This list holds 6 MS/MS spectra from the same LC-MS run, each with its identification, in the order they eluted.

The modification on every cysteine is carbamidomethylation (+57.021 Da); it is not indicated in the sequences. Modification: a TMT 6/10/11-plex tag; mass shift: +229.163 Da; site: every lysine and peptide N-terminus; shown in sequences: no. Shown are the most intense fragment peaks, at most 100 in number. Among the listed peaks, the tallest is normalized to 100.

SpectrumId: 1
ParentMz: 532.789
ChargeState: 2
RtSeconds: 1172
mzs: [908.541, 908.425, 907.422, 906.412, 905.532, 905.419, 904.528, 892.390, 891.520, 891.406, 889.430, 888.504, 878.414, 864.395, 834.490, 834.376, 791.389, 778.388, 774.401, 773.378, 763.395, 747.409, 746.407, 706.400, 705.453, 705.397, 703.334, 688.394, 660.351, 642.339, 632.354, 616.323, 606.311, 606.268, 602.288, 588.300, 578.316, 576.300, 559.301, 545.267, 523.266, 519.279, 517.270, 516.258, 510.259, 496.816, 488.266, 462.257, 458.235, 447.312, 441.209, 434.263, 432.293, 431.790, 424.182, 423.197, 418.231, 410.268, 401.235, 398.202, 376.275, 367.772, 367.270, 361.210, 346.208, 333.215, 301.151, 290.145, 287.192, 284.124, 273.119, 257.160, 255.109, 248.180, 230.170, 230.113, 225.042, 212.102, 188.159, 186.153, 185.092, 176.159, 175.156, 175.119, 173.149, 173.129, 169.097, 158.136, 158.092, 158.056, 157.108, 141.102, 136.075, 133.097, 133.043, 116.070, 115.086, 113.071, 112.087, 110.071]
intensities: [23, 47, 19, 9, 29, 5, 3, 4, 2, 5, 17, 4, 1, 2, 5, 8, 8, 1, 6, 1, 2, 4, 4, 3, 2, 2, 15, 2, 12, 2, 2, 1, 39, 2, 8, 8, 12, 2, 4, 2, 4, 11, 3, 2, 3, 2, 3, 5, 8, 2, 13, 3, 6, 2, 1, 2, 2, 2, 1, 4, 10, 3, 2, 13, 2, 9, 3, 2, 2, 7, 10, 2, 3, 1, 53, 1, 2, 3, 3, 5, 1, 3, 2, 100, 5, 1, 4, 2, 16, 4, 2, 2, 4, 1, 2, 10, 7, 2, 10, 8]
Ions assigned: 112.09 (R-NH3 immonium); 157.11 (y(1)-H2O); 158.09 (y(1)-NH3); 175.12 (y(1)); 230.17 (intact tag); 255.11 (NSA-H2O internal); 257.16 (y(2)-NH3); 273.12 (NSA internal); 287.19 (b(1)); 401.24 (b(2)); 488.27 (b(3)); 559.30 (b(4)); 632.35 (a(5)); 642.34 (b(5)-H2O); 660.35 (b(5)); 763.40 (a(6)); 773.38 (b(6)-H2O); 778.39 (y(7)); 791.39 (b(6))
Best candidate: GNSATMVR
Conf.: 99%
Probable co-eluting peptide: MTGSPADR (2+, m/z 532.27): 290.15 (y(2)); 458.24 (y(4)); 462.26 (b(2)); 519.28 (b(3)); 545.27 (y(5)); 602.29 (y(6)); 606.31 (b(4)); 703.33 (y(7)); 774.40 (b(6)); 889.43 (b(7))

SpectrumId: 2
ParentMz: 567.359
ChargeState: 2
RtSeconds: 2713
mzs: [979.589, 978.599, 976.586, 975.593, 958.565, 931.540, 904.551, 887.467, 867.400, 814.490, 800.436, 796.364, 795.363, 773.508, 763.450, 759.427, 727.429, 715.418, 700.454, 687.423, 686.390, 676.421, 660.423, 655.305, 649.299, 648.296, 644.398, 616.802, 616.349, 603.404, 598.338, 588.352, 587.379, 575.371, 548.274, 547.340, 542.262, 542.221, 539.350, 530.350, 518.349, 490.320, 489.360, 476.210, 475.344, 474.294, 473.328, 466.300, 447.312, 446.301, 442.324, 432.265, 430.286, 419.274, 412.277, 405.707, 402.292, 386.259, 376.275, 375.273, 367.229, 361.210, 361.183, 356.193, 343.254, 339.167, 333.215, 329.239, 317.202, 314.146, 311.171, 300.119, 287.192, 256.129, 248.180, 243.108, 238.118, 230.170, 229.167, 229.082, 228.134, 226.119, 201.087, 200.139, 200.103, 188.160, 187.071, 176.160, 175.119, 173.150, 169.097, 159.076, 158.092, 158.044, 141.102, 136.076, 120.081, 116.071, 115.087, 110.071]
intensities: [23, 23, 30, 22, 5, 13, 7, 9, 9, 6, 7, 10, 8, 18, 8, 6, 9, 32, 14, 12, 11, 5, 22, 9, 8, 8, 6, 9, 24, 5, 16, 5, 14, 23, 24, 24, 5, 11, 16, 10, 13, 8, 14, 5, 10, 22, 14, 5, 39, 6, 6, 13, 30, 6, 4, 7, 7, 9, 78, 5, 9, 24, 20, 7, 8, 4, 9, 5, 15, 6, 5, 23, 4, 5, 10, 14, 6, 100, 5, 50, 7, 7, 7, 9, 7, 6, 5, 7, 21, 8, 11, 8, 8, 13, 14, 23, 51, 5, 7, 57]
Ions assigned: 230.17 (intact tag); 333.22 (a(1)); 361.21 (b(1)); 376.28 (y(1)); 446.30 (a(2)); 474.29 (b(2)); 603.40 (y(4)); 660.42 (y(5)); 773.51 (y(6))
Best candidate: MLGGLGK
Conf.: 85%
Also possible: something else, 15%

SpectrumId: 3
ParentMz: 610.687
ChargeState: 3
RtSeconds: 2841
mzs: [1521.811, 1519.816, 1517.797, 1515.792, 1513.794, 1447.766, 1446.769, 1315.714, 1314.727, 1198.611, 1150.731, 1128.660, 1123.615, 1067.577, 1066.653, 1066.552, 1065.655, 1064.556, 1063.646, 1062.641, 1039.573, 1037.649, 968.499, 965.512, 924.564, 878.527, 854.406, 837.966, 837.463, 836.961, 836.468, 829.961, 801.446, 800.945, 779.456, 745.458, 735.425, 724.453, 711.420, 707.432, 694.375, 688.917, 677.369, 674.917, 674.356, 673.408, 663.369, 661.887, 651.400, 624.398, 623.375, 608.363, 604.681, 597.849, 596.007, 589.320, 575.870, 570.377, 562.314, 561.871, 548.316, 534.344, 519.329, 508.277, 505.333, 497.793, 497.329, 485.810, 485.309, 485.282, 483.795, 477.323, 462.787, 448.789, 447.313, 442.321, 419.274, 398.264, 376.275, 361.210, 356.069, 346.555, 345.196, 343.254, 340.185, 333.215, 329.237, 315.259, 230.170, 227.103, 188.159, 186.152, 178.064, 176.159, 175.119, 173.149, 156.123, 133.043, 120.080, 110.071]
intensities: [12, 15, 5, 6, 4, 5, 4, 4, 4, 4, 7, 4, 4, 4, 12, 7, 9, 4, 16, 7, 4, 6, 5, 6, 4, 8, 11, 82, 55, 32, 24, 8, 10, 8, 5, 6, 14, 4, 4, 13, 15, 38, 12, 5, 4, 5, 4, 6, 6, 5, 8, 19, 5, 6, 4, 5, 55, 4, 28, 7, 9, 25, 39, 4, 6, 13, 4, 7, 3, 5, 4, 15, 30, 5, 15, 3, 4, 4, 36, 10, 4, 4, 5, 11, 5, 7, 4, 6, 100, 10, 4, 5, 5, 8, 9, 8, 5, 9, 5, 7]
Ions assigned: 120.08 (F immonium); 230.17 (intact tag); 333.22 (a(1)); 361.21 (b(1)); 376.28 (y(1)); 477.32 (y(2)); 497.79 (b(4)++); 508.28 (b(2)); 562.31 (b(5)++); 604.68 (precursor-H2O+++); 608.36 (y(3)); 661.89 (y(7)++); 677.37 (b(7)++); 707.43 (y(4)); 735.43 (y(8)++); 836.47 (y(5)); 965.51 (y(6)); 1123.62 (b(5))
Best candidate: MFKEEVMTK
Conf.: 99%

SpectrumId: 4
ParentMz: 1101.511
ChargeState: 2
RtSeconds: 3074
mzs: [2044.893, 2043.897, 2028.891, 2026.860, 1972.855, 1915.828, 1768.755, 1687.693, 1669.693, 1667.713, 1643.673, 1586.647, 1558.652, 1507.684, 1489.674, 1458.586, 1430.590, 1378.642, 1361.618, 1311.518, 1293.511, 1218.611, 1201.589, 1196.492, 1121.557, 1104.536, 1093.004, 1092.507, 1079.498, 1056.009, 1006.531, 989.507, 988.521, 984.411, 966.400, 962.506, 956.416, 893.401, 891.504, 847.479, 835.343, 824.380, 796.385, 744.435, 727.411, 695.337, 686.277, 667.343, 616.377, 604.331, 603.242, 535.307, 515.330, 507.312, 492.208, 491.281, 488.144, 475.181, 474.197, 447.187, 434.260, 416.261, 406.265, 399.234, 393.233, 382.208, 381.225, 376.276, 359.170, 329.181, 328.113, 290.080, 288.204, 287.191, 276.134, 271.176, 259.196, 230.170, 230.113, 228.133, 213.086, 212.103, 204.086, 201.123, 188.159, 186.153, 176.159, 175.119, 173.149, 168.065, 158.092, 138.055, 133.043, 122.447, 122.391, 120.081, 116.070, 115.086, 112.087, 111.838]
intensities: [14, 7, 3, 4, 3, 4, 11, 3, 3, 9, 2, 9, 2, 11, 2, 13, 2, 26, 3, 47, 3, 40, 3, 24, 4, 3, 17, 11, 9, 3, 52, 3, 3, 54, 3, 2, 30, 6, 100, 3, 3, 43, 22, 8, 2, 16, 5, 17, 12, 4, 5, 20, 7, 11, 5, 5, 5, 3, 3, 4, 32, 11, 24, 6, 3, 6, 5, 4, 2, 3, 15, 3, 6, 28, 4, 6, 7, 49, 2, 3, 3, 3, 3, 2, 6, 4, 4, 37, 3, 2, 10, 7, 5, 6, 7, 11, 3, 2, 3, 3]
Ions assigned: 112.09 (R-NH3 immonium); 120.08 (F immonium); 133.04 (C(cam) immonium); 158.09 (y(1)-NH3); 175.12 (y(1)); 201.12 (TV internal); 212.10 (QT-H2O internal); 213.09 (PD internal); 228.13 (VQ internal); 230.11 (QT internal); 230.17 (intact tag); 259.20 (a(1)); 271.18 (y(2)-NH3); 276.13 (FQ internal); 287.19 (b(1)); 288.20 (y(2)); 290.08 (CE internal); 328.11 (PDD internal); 329.18 (QTV internal); 399.23 (y(3)-NH3); 406.27 (a(2)); 416.26 (y(3)); 434.26 (b(2)); 475.18 (PDDF internal); 488.14 (CPDD internal); 492.21 (DFQT internal); 507.31 (a(3)); 515.33 (y(4)); 535.31 (b(3)); 603.24 (PDDFQ internal); 616.38 (y(5)); 667.34 (a(4)); 695.34 (b(4)); 727.41 (y(6)-NH3); 744.44 (y(6)); 796.39 (a(5)); 824.38 (b(5)); 891.50 (y(7)); 956.42 (a(6)); 966.40 (b(6)-H2O); 984.41 (b(6)); 988.52 (y(8)-H2O); 989.51 (y(8)-NH3); 1006.53 (y(8)); 1092.51 (precursor-H2O++); 1093.00 (precursor-NH3++); 1104.54 (y(9)-NH3); 1121.56 (y(9)); 1196.49 (b(8)); 1201.59 (y(10)-NH3); 1218.61 (y(10)); 1293.51 (b(9)-H2O); 1311.52 (b(9)); 1361.62 (y(11)-NH3); 1378.64 (y(11)); 1430.59 (a(10)); 1458.59 (b(10)); 1489.67 (y(12)-H2O); 1507.68 (y(12)); 1558.65 (a(11)); 1586.65 (b(11)); 1667.71 (y(13)); 1669.69 (b(12)-H2O); 1687.69 (b(12)); 1768.76 (y(14)); 1915.83 (y(15))
Best candidate: GFTCECPDDFQTVQLR
Conf.: 99%

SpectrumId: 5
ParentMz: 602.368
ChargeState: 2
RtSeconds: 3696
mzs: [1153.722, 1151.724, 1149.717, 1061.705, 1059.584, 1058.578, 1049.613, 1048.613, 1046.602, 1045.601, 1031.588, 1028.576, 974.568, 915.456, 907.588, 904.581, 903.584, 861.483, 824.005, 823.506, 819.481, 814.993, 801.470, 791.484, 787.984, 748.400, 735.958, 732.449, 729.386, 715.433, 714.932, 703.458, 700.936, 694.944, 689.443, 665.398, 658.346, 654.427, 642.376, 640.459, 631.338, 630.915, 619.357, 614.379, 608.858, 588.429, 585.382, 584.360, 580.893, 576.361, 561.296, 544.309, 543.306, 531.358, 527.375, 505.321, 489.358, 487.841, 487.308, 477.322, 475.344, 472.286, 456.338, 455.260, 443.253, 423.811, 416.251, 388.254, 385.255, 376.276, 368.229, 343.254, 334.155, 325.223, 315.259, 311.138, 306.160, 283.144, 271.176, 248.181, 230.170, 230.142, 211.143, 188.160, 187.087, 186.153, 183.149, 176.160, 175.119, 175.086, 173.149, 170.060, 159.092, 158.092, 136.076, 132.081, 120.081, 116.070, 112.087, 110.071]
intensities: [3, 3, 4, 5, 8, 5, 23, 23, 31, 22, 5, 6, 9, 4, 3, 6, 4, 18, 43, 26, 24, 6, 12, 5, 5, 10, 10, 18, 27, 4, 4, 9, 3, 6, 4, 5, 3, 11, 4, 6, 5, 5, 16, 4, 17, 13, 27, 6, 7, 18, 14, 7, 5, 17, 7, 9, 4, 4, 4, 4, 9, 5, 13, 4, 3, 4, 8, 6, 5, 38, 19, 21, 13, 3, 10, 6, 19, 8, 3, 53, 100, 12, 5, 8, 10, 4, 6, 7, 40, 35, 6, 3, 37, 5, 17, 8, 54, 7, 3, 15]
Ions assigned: 112.09 (R-NH3 immonium); 120.08 (F immonium); 158.09 (y(1)-NH3); 175.12 (y(1)); 230.17 (intact tag); 271.18 (y(2)-NH3); 315.26 (a(1)); 343.25 (b(1)); 368.23 (y(3)-NH3); 385.26 (y(3)); 455.26 (y(4)-NH3); 456.34 (b(2)); 472.29 (y(4)); 585.38 (b(3)); 619.36 (y(5)); 732.45 (b(4)); 748.40 (y(6)); 791.48 (a(5)); 801.47 (b(5)-H2O); 819.48 (b(5)); 861.48 (y(7))
Best candidate: LIEFSPLR
Conf.: 99%

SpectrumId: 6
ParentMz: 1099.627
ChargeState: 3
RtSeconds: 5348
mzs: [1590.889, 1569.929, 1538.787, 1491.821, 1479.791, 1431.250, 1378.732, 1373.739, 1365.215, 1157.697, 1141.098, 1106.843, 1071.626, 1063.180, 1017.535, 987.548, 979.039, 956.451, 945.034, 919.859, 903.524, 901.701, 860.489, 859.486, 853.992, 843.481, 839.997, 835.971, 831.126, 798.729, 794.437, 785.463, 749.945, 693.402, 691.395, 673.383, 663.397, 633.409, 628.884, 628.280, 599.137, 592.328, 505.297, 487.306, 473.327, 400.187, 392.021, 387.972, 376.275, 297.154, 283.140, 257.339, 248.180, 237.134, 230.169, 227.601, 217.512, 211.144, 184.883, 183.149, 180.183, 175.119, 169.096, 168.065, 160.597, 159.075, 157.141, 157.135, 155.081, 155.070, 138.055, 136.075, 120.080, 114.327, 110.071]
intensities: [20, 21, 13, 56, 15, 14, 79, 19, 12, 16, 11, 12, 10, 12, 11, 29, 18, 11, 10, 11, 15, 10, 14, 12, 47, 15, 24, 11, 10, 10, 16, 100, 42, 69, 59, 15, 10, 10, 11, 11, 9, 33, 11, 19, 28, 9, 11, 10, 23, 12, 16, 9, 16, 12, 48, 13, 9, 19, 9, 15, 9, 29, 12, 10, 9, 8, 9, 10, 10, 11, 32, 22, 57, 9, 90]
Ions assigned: 110.07 (H immonium); 120.08 (F immonium); 175.12 (y(1)); 183.15 (LP-CO internal); 211.14 (LP internal); 230.17 (intact tag); 237.13 (HV internal); 628.88 (b(8)++); 693.40 (b(9)++); 749.95 (b(10)++); 785.46 (b(11)++); 853.99 (b(12)++); 903.52 (b(13)++); 1157.70 (b(7)); 1378.73 (y(11)); 1491.82 (y(12)); 1569.93 (b(11)); 1590.89 (y(13))
Best candidate: DDGKIGIVELAHVLPTEENFLLLFR
Conf.: 90%

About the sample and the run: The sample was obtained from Mus musculus. Tissue-resolved proteome and N-glycoproteome atlas of adult male and female C57BL/6N mice across many tissues. Each tissue was analysed as a TMT 11-plex set of five males and five females plus a pooled reference. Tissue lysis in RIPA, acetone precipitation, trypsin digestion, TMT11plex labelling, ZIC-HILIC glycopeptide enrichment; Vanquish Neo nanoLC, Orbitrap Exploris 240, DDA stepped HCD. Sample conditions: strain: C57BL/6N; sex: male and female mixed in TMT set. Protein digestion was performed with trypsin. Fragmentation by HCD; spectra measured on Orbitrap Exploris 240.